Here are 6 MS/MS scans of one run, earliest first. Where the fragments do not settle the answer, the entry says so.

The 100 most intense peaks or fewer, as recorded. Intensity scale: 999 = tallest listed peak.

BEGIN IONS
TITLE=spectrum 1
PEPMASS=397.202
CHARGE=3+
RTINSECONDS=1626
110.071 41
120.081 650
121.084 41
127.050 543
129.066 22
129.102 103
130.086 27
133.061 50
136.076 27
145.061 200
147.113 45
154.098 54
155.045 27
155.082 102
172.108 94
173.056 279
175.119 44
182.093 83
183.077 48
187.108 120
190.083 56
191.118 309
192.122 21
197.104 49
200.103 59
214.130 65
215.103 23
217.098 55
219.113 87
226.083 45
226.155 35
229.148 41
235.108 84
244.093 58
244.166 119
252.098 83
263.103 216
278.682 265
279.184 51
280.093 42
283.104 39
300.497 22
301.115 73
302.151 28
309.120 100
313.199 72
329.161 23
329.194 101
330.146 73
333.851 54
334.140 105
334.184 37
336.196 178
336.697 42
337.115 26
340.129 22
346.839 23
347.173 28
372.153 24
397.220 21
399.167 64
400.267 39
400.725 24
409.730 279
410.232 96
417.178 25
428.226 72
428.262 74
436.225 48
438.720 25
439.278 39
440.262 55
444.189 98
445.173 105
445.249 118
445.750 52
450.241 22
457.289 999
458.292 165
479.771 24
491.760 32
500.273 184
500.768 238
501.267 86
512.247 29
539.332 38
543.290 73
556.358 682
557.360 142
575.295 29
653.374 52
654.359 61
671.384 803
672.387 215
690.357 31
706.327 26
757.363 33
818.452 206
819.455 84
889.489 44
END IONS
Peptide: GDQAFDVGRPK
Probability correct: 90%
Competing matches: nothing close
Bonds covered: 9 of 10
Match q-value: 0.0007
Stretches of unproven order: G1-D2
Matched peaks: 120.08 -> F immonium | 121.08 -> F immonium iso1 | 129.10 -> y1-H2O | 130.09 -> y1-NH3 | 145.06 -> a2 | 147.11 -> y1 | 155.05 -> b2-H2O | 172.11 -> int QA-CO | 173.06 -> b2 | 187.11 -> int DV-CO | 191.12 -> int AF-CO | 192.12 -> int AF-CO iso1 | 200.10 -> int QA | 214.13 -> int GR | 215.10 -> int DV | 219.11 -> int AF | 226.16 -> y2-H2O | 229.15 -> y4^2+ | 235.11 -> int FD-CO | 244.09 -> int DQ | 244.17 -> y2 | 263.10 -> int FD | 278.68 -> y5^2+ | 279.18 -> y5^2+ iso1 | 283.10 -> b3-H2O | 301.12 -> b3 | 313.20 -> int VGR | 334.14 -> int AFD | 336.20 -> y6^2+ | 336.70 -> y6^2+ iso1 | 347.17 -> int QAF | 372.15 -> b4 | 400.27 -> y3 | 400.73 -> y7-H2O^2+ | 409.73 -> y7^2+ | 410.23 -> y7^2+ iso1 | 428.23 -> int DVGR | 439.28 -> y4-H2O | 440.26 -> y4-NH3 | 445.25 -> y8^2+ | 445.75 -> y8^2+ iso1 | 457.29 -> y4 | 458.29 -> y4 iso1 | 500.27 -> y9-H2O^2+ | 500.77 -> y9-NH3^2+ | 501.27 -> y9-NH3^2+ iso1 | 539.33 -> y5-NH3 | 556.36 -> y5 | 557.36 -> y5 iso1 | 653.37 -> y6-H2O | 654.36 -> y6-NH3 | 671.38 -> y6 | 672.39 -> y6 iso1 | 818.45 -> y7 | 819.46 -> y7 iso1 | 889.49 -> y8

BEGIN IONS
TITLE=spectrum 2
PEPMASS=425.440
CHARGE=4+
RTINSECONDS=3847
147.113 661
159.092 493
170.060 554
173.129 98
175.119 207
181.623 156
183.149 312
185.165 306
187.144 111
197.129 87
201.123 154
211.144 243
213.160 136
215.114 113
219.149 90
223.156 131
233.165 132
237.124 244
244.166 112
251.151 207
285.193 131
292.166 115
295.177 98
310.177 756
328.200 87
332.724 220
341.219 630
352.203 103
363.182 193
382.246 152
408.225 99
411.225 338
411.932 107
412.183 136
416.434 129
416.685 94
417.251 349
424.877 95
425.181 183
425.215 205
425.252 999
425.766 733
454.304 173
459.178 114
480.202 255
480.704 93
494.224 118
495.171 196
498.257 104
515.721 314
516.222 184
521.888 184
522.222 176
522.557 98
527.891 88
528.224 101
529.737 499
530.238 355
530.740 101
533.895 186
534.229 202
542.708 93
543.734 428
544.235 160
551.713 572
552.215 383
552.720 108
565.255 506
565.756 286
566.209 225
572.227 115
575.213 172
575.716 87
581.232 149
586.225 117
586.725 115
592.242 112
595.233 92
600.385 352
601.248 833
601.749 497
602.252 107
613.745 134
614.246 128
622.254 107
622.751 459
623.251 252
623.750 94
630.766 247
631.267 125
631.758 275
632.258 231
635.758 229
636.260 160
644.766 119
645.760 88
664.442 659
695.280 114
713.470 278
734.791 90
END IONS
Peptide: VLNSYWVGEDSTYK plus a calcium ion in place of two protons (+37.947 Da), site not determined
Probability correct: 90%
Competing matches: nothing close
Matched peaks: 147.11 -> y1 | 159.09 -> W immonium | 185.17 -> a2 | 213.16 -> b2 | 292.17 -> y2-H2O | 310.18 -> y2 | 411.23 -> y3 | 498.26 -> y4 | 734.79 -> y12-H2O^2+

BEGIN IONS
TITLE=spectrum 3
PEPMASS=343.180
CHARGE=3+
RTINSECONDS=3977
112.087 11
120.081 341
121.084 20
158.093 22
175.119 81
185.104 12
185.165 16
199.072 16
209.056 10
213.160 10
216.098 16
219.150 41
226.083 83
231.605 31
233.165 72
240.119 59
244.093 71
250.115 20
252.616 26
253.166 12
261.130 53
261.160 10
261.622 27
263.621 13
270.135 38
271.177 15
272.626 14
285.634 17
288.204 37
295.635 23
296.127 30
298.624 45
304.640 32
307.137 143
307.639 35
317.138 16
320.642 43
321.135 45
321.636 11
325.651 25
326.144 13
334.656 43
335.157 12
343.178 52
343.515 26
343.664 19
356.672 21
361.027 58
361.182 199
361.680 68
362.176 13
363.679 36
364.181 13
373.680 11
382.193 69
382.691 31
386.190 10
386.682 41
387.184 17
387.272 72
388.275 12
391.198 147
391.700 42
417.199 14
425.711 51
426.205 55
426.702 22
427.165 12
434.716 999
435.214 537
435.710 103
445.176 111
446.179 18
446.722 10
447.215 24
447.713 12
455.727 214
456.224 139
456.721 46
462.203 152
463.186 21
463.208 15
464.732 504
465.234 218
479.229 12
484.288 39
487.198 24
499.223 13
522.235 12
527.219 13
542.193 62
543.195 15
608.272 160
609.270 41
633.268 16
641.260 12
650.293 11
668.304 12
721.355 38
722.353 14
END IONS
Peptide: VFLENVIR with a calcium ion in place of two protons (+37.947 Da); the site is not settled
Probability correct: 90%
Competing matches: nothing close
Matched peaks: 112.09 -> R-NH3 immonium | 120.08 -> F immonium | 121.08 -> F immonium iso1 | 158.09 -> y1-NH3 | 175.12 -> y1 | 219.15 -> a2 | 271.18 -> y2-NH3 | 288.20 -> y2 | 325.65 -> y5-H2O^2+ | 326.14 -> y5-NH3^2+ | 334.66 -> y5^2+ | 335.16 -> y5^2+ iso1 | 343.18 -> prec^3+ | 343.52 -> prec^3+ iso1 | 382.19 -> y6-H2O^2+ | 382.69 -> y6-H2O^2+ iso1 | 387.27 -> y3 | 388.28 -> y3 iso1 | 391.20 -> y6^2+ | 391.70 -> y6^2+ iso1 | 455.73 -> y7-H2O^2+ | 464.73 -> y7^2+ | 465.23 -> y7^2+ iso1 | 484.29 -> y4-NH3 | 499.22 -> a4 | 527.22 -> b4 | 542.19 -> int FLE(ca)N | 543.20 -> int FLE(ca)N iso1 | 641.26 -> b5 | 650.29 -> y5-H2O | 668.30 -> y5

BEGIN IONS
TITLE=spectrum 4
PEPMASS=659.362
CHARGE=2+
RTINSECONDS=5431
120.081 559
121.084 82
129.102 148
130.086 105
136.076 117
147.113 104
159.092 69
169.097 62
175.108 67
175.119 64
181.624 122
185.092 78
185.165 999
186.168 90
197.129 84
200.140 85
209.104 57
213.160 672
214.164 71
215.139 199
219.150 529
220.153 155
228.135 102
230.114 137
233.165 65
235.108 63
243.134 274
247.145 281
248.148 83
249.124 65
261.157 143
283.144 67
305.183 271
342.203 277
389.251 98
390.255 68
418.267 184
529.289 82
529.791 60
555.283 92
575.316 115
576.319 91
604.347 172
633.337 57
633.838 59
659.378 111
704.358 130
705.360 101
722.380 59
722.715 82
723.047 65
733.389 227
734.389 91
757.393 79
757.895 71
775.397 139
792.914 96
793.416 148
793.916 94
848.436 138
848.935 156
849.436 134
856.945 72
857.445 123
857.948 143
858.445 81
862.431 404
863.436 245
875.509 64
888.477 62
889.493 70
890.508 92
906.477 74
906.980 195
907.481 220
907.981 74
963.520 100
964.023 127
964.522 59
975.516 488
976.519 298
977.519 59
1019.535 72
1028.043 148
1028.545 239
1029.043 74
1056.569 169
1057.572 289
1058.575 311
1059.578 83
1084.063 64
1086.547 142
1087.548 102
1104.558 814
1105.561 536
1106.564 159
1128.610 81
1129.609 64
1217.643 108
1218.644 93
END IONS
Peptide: VLELEEWLGTK at M+1
Probability correct: 99%
Competing matches: nothing close
Bonds covered: 9 of 10
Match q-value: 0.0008
Stretches of unproven order: G9-T10
Matched peaks: 129.10 -> y1-H2O | 130.09 -> y1-NH3 | 147.11 -> y1 | 159.09 -> W immonium | 185.17 -> a2 | 186.17 -> a2 iso1 | 213.16 -> b2 | 214.16 -> b2 iso1 | 305.18 -> y3 | 342.20 -> b3 | 418.27 -> y4 | 604.35 -> y5 | 733.39 -> y6 | 734.39 -> y6 iso1 | 862.43 -> y7 | 863.44 -> y7 iso1 | 975.52 -> y8 | 976.52 -> y8 iso1 | 977.52 -> y8 iso2 | 1086.55 -> y9-H2O | 1087.55 -> y9-H2O iso1 | 1104.56 -> y9 | 1105.56 -> y9 iso1 | 1106.56 -> y9 iso2 | 1217.64 -> y10 | 1218.64 -> y10 iso1

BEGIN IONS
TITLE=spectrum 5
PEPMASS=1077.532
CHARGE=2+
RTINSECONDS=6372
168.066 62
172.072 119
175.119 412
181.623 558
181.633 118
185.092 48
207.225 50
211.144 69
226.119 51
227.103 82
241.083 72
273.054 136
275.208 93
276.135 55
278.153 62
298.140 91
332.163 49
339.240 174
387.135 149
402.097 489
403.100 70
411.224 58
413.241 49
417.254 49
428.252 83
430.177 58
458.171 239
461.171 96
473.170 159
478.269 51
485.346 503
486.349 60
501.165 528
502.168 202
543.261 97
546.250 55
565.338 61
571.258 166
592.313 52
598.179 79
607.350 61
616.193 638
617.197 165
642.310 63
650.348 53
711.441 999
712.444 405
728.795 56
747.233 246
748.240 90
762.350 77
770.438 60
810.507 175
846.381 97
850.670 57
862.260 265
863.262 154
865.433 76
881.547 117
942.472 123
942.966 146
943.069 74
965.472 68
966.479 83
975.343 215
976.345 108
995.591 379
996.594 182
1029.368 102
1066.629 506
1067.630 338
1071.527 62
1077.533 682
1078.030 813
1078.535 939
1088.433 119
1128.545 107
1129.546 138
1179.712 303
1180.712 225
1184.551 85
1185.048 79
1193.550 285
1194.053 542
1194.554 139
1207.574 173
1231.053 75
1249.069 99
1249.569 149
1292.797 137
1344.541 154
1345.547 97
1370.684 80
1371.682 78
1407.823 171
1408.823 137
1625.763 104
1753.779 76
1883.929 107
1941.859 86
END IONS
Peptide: C(pyrocam)EEVDMDLLANAVPEPLKK
Probability correct: 75%
Competing matches: nothing close
Matched peaks: 211.14 -> int PL | 227.10 -> int PE | 273.05 -> b2 | 275.21 -> y2 | 339.24 -> int PLK | 402.10 -> b3 | 403.10 -> b3 iso1 | 413.24 -> int DLLA | 461.17 -> int VDMD | 473.17 -> a4 | 485.35 -> y4 | 486.35 -> y4 iso1 | 501.17 -> b4 | 502.17 -> b4 iso1 | 565.34 -> int PEPLK | 598.18 -> b5-H2O | 616.19 -> b5 | 617.20 -> b5 iso1 | 711.44 -> y6 | 712.44 -> y6 iso1 | 747.23 -> b6 | 748.24 -> b6 iso1 | 810.51 -> y7 | 862.26 -> b7 | 863.26 -> b7 iso1 | 881.55 -> y8 | 975.34 -> b8 | 976.35 -> b8 iso1 | 995.59 -> y9 | 996.59 -> y9 iso1 | 1066.63 -> y10 | 1067.63 -> y10 iso1 | 1077.53 -> prec^2+ | 1078.03 -> prec^2+ iso1 | 1078.54 -> prec^2+ iso2 | 1088.43 -> b9 | 1179.71 -> y11 | 1180.71 -> y11 iso1 | 1292.80 -> y12 | 1344.54 -> b12 | 1345.55 -> b12 iso1 | 1407.82 -> y13 | 1408.82 -> y13 iso1

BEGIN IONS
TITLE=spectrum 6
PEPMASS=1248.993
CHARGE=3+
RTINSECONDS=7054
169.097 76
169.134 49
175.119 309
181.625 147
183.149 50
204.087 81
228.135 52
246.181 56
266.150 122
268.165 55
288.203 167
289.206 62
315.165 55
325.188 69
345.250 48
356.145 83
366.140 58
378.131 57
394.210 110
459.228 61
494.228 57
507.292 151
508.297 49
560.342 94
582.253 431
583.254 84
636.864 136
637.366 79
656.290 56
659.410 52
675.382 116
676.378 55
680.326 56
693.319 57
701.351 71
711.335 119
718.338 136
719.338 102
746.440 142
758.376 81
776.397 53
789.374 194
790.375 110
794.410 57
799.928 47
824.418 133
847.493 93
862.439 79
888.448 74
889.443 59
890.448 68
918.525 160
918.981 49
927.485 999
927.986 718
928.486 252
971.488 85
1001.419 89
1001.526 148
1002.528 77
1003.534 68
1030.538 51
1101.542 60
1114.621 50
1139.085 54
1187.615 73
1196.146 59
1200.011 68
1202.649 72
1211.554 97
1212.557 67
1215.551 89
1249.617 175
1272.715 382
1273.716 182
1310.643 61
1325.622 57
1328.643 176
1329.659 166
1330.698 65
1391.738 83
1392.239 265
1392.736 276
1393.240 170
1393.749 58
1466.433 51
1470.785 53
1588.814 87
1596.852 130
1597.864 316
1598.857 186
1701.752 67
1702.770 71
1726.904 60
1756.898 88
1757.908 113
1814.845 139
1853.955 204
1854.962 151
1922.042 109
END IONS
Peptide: VEFVTFAPAPPAQLPEEPVGAPAVQSILVAGEEDIR at M+1
Probability correct: 70%
Competing matches: VEFVTFAPAPPAQLPEEPVGAPAVQ(deam)SILVAGEEDIR (20%)
The 1 Da shift has two readings: isotope or deamidation.
Matched peaks, taking the likeliest candidate: 175.12 -> y1 | 288.20 -> y2 | 289.21 -> y2 iso1 | 718.34 -> y6 | 719.34 -> y6 iso1 | 776.40 -> b7-H2O | 789.37 -> y7 | 790.38 -> y7 iso1 | 794.41 -> b7 | 888.45 -> y8 | 889.44 -> y8 iso1 | 1001.53 -> y9 | 1002.53 -> y9 iso1 | 1003.53 -> y9 iso2 | 1114.62 -> y10 | 1391.74 -> y27^2+ | 1392.24 -> y27^2+ iso1 | 1392.74 -> y27^2+ iso2 | 1393.24 -> y27^2+ iso3 | 1596.85 -> y15 | 1597.86 -> y15 iso1 | 1598.86 -> y15 iso2

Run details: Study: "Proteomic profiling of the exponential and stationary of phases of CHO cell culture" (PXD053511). The biological source of the sample is Cricetulus griseus. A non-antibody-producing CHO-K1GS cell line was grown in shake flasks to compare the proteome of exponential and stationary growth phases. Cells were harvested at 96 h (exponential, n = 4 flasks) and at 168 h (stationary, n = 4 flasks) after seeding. Experimental condition: strain: CHO-K1GS (non-antibody producing); material: cell pellet; medium: CD FortiCHO with 4 mM L-glutamine; treatment: cycloheximide before harvest; dose: 100 µg/ml for 5 min; time: 96 h (exponential phase). The proteins had been digested by trypsin. Spectra were recorded on Orbitrap Eclipse using HCD fragmentation.